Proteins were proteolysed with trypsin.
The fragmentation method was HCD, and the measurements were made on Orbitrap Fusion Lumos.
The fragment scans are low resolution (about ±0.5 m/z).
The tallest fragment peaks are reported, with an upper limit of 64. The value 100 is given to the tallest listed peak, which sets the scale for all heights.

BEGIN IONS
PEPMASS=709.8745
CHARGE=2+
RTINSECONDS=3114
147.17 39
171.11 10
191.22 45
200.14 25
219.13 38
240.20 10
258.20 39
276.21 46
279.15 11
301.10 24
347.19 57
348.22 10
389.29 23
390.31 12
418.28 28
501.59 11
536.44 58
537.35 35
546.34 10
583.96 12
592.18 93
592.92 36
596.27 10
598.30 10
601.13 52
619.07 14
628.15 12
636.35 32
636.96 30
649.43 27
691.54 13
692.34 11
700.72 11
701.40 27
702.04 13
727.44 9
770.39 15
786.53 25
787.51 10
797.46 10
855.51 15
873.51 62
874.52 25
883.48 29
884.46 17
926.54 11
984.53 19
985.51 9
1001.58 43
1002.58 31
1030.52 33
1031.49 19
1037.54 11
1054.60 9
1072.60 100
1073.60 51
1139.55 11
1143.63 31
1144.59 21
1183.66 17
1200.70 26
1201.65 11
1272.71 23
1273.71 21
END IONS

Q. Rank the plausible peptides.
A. FAQAQSHIFIEK
Chance of being right: 99%

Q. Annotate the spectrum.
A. y1 147.17; a2 191.22; b2 219.13; y2-H2O 258.20; y2 276.21; b3 347.19; y3 389.29; b4 418.28; y8++ 501.59; y4 536.44; b5 546.34; y10++ 601.13; y11++ 636.35; y5 649.43; b7 770.39; y6 786.53; y6 iso1 787.51; y7-H2O or a8 855.51; y7 873.51; y7 iso1 874.52; b8 883.48; b8 iso1 884.46; y8-NH3 984.53; y8-NH3 iso1 985.51; y8 1001.58; y8 iso1 1002.58; b9 1030.52; b9 iso1 1031.49; y9-H2O 1054.60; y9 1072.60; y9 iso1 1073.60; b10 1143.63; b10 iso1 1144.59; y10-NH3 1183.66; y10 1200.70; y10 iso1 1201.65; b11 1272.71; b11 iso1 1273.71

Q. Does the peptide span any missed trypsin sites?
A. Missed sites: 0.

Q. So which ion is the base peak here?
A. Ion: y9. m/z: 1072.60. Corresponds to the last 9 residues (AQSHIFIEK), charge 1+.

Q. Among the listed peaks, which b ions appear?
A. b2, b3, b4, b5, b7, b8, b9, b10 and b11.